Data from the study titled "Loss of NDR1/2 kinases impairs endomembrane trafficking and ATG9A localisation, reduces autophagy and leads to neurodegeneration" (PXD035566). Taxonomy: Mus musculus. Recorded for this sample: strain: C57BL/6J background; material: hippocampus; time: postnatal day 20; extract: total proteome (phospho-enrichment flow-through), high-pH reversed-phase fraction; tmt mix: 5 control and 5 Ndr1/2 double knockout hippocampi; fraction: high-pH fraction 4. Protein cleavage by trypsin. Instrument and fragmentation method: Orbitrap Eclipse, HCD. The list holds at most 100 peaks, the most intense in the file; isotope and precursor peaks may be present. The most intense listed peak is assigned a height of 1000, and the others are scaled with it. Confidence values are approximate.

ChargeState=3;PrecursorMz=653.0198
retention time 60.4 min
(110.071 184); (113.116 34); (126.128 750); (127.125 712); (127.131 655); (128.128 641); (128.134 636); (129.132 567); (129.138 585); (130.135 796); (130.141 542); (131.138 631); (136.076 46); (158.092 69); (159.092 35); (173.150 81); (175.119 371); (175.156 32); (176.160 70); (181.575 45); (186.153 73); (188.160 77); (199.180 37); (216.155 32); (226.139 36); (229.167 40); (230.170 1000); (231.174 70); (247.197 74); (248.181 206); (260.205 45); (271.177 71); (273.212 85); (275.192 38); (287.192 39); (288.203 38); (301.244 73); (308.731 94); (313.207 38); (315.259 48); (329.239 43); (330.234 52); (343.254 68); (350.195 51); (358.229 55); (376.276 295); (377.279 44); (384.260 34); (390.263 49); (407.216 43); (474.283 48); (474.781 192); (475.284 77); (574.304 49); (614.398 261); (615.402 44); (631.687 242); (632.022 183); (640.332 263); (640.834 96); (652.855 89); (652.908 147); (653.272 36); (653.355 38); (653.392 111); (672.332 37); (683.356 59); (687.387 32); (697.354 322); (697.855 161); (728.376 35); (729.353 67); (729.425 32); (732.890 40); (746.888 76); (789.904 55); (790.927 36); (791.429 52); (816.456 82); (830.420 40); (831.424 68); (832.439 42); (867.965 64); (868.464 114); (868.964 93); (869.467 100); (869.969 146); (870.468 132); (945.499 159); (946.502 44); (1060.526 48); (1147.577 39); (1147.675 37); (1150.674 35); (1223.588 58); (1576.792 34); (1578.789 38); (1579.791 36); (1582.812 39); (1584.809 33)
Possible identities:
* (+229.16)-M(+15.99)K(+229.16)YDESDNVLIR (confidence 99%)
Monoisotopic mass: 1956.0392 Da; Precursor mass error: -0.8 ppm; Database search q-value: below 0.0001; Source protein: Mitochondrial import inner membrane translocase subunit TIM44 (Timm44, O35857); Location: 263-274; Taxon: Mus musculus; Neutral mass: 1956.038 Da
Matched peaks: reporter 126.128, reporter 127.125, reporter 127.131, reporter 128.128, reporter 128.134, reporter 129.132, reporter 129.138, reporter 130.135, reporter 130.141, reporter 131.138, Y immonium 136.076, y_1-NH3 158.092, y_1 175.119, whole tag 230.170, whole tag isotope 231.174, y_2-NH3 271.177, y_2 288.203, y_3-NH3 384.260, y_5 614.398, y_5 isotope 615.402, p-CH4SO+++ 631.687, p-CH4SO+++ isotope 632.022, b_7++ 672.332, b_8++ 729.353, y_6 729.425, y_11++ 790.927, y_11++ isotope 791.429, y_7 816.456, y_8 945.499, y_8 isotope 946.502, y_9 1060.526, y_10 1223.588